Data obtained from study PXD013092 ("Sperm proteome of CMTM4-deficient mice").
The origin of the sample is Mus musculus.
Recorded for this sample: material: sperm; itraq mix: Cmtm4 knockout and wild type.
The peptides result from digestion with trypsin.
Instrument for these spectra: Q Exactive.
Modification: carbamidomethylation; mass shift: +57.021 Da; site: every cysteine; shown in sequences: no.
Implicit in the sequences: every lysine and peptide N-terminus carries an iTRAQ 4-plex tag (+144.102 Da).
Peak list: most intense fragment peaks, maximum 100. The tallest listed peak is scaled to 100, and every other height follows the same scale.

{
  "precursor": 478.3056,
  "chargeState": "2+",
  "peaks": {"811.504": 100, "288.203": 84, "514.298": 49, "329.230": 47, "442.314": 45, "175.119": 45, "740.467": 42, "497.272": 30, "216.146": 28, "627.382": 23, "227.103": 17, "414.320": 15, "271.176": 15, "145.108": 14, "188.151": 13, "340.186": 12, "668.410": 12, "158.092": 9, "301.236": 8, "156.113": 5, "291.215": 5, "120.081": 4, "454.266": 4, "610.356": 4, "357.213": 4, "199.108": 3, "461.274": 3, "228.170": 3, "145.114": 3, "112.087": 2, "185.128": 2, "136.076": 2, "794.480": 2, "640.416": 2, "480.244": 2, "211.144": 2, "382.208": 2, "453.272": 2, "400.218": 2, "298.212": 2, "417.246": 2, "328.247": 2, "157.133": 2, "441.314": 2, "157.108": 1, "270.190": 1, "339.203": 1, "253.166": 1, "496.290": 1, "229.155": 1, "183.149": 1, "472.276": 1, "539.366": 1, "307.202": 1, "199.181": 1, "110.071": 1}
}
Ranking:
#1 ALLPELR: favoured
#2 AIIPELR: outside chance
Leucine and isoleucine cannot be told apart here.
Fragment assignments, assuming the first: y2 288.203, y4 514.298, b2 329.230, b3 442.314, y1 175.119, y6 740.467, y4-NH3 497.272, b1 216.146, y5 627.382, internal PE 227.103, a3 414.320, y2-NH3 271.176, cleaved tag 145.108, a1 188.151, internal LPE 340.186, b5 668.410, y1-NH3 158.092, a2 301.236, y5-NH3 610.356, internal PE-CO 199.108, immonium R-NH3 112.087, a5 640.416, internal LP 211.144, internal LLPE 453.272, y3-NH3 400.218, y3 417.246, y1-H2O 157.108, y2-H2O 270.190, y4-H2O 496.290, internal LP-CO 183.149, b4 539.366